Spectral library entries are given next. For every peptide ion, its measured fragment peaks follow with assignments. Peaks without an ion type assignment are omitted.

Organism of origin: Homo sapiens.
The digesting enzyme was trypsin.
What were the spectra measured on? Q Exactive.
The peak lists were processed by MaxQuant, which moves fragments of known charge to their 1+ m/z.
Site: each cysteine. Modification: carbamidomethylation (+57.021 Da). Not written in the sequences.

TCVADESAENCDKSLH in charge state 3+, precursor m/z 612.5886
133.043	12	Imm-C(cam)
156.077	100	y1
159.076	11	SA internal
171.113	9	VA internal
187.071	13	AD internal
232.111	28	CV-CO internal
234.089	18	a2
245.077	11	DE internal
260.106	11	CV internal
262.085	88	b2
286.140	10	VAD internal
316.113	9	ADE internal
356.192	12	y3
361.152	14	b3
484.288	12	y4
645.273	10	y11++
738.308	29	y13++
759.345	11	y6
873.385	25	y7
1002.432	16	y8
1073.474	12	y9
1160.501	29	y10
1271.528	11	y11-H2O
1404.567	27	y12
1574.671	23	y14
Match probability: 99%